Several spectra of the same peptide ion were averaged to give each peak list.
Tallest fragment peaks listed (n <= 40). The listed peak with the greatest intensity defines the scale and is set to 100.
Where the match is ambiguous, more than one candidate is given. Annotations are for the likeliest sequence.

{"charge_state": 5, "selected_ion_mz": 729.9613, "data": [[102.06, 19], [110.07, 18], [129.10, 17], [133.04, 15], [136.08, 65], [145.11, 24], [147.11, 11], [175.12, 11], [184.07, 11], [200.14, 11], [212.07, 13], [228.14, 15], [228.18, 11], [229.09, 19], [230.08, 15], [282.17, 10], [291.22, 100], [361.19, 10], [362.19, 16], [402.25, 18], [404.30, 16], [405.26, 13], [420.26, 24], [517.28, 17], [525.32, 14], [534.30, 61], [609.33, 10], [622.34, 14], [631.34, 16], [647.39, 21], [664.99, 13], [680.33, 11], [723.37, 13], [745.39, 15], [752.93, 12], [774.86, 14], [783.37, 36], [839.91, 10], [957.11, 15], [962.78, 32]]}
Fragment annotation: y1 = 291.22, y2 = 420.26, y3 = 534.30, y4 = 647.39, y10(2+) = 752.93, b1 = 282.17, b4 = 609.33, b5 = 723.37, b5(2+) = 362.19, b12(2+) = 783.37, b13(2+) = 839.91, b22(3+) = 962.78, y2-H2O = 402.25, y3-NH3 = 517.28, b12-NH3(2+) = 774.86, int(NL-CO) = 200.14, int(NL) = 228.14, int(NN) = 229.09, int(DN) = 230.08, Imm-E = 102.06, Imm-H = 110.07, Imm-C(cam) = 133.04, tag ion = 145.11
Ranked matches:
  [+144.1021]-HVNNNLDNNRDDIC[+57.0215]STDLK[+144.1021]EDDILNEK[+144.1021]: 0.90
Mods: an iTRAQ 4-plex tag on the N-terminus, carbamidomethylation on C14, an iTRAQ 4-plex tag on K19 and an iTRAQ 4-plex tag on K27
Elemental formula: C141[13C]9H245N44[15N]3O56S
Bond coverage: 11 of 26
Residues the ladder does not order: V2-N4, L6-D12, C14-D17, L18-D22

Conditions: The sample was obtained from Plasmodium falciparum. The technique used to fragment the peptides was HCD.